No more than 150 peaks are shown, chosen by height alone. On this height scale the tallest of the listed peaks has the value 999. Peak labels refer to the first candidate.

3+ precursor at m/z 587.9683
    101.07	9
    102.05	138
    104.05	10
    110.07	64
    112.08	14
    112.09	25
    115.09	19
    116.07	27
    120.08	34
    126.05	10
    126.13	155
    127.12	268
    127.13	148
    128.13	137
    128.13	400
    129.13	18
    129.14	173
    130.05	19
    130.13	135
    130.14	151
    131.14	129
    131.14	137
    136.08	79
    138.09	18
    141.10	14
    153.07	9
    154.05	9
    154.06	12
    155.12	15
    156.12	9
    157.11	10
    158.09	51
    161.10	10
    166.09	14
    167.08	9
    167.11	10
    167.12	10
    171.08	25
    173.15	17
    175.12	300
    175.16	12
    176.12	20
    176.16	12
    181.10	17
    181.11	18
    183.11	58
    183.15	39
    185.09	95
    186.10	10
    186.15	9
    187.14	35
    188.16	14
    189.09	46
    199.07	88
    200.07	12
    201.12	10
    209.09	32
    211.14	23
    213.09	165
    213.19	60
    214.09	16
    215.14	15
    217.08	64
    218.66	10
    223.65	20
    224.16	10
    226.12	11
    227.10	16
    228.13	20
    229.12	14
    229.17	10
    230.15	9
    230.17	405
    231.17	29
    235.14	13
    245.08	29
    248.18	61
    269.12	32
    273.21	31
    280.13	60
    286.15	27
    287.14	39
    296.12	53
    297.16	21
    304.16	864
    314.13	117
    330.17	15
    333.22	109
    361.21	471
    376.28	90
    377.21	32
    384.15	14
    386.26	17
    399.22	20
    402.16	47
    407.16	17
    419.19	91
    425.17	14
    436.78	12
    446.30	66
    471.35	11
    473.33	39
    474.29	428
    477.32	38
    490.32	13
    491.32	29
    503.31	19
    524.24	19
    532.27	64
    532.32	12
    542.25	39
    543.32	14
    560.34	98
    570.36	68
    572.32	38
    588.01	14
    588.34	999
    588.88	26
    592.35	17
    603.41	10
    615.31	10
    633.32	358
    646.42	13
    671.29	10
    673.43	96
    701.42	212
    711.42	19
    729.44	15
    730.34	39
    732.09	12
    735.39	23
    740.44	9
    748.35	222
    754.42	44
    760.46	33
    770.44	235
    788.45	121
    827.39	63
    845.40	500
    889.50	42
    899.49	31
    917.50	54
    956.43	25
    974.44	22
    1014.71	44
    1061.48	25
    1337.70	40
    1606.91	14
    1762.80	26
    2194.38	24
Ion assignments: y2 = 304.16, y7 = 845.40, b1 = 361.21, b2 = 474.29, intact tag = 230.17, reporter ion = 128.13, y5 = 633.32, y1 = 175.12, reporter ion = 127.12, b5-H2O = 770.44, y6 = 748.35, b4 = 701.42, reporter ion = 129.14, internal PD = 213.09, reporter ion = 126.13, reporter ion = 130.14, reporter ion = 127.13, immonium E = 102.05, reporter ion = 131.14, reporter ion = 128.13, reporter ion = 130.13, reporter ion = 131.14, b5 = 788.45, internal SEP = 314.13, a1 = 333.22, a3 = 560.34, a4 = 673.43, internal PD-CO = 185.09, y3 = 419.19, internal SE-H2O = 199.07, a2 = 446.30, internal SE = 217.08, y4 = 532.27, y7-H2O = 827.39, internal LS-H2O = 183.11, b6 = 917.50, internal SEP-H2O = 296.12, y1-NH3 = 158.09, y3-NH3 = 402.16, internal SE-CO = 189.09, a6 = 889.50, internal PDTID = 542.25, y6-H2O = 730.34, y2-NH3 = 287.14, internal TI-CO = 187.14, a5 = 760.46, internal EP-H2O = 209.09, b6-H2O = 899.49, internal DE = 245.08, intact tag isotope = 231.17, y2-H2O = 286.15, y9 = 1061.48, y8-H2O = 956.43, immonium R-NH3 = 112.09, y8 = 974.44, internal IN = 228.13, y1 isotope = 176.12, reporter ion = 129.13, internal EP = 227.10, internal PD isotope = 214.09, internal LSE = 330.17, internal TI = 215.14, internal ID = 229.12, internal SE-H2O isotope = 200.07, immonium M = 104.05, y1-H2O = 157.11, y5-H2O = 615.31, internal PDTIDE = 671.29, internal LS = 201.12, internal PD-CO isotope = 186.10
Match: [TMT6plex]-MINLSEPDTIDER (prob. 99%)
Modified residues: a TMT 6/10/11-plex tag on the N-terminus; Molecular formula: C71[13C]4H125N18[15N]O27S; Monoisotopic mass: 1760.8818 Da; Precursor mass error: +0.7 ppm; Matched intensity: 74%; Taxon: Homo sapiens; Measured neutral mass: 1760.883 Da

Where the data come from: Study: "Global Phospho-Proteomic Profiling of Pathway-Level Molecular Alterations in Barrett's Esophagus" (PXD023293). The sample was obtained from Homo sapiens. Experimental condition: material: esophageal biopsy; multiplexed: Barrett's esophagus, paired adjacent normal and non-Barrett's control biopsies. Cleavage enzyme: trypsin. MS instrument: Q Exactive HF-X. These are deconvoluted peaks, so an ion of higher charge, the precursor included, can appear at its 1+ m/z.